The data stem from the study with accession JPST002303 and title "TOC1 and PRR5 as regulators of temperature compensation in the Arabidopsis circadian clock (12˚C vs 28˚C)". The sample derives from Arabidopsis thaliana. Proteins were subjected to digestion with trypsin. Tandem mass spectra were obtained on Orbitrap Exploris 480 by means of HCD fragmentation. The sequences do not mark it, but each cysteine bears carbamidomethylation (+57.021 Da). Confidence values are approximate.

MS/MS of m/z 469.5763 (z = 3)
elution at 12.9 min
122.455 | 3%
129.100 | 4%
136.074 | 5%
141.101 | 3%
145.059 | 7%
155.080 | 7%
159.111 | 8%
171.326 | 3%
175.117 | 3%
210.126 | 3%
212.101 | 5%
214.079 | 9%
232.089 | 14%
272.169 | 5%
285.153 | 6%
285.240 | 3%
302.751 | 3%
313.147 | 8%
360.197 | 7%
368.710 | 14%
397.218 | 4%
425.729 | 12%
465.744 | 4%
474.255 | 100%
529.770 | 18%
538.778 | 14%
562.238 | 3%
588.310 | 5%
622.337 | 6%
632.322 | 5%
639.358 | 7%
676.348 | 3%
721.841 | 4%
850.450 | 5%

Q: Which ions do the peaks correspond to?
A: y1 +R 175.117, y2 +P 272.169, y6 639.358, y7++ +P 368.710, y8++ +G 397.218, y9 +G 850.450, y9++ 425.729, y10++ +P 474.255, y11++ +E 538.778, y12++ +V 588.310, b2 +SG 145.059, b3 +S 232.089, y6-NH3 622.337, y7-NH3++ 360.197, y10-NH3++ 465.744, y11-H2O++ 529.770, b3-H2O 214.079, b4-H2O 313.147, internal PG 155.080, internal PGG 212.101

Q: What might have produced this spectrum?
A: SGSVEPGGPPGGRPR - firm, 99%

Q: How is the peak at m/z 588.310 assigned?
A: Assignment for m/z 588.310: y12++, i.e. the last 12 residues (VEPGGPPGGRPR), charge 2+.

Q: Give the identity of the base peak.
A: m/z 474.255 corresponds to y10++, i.e. the last 10 residues (PGGPPGGRPR), charge 2+.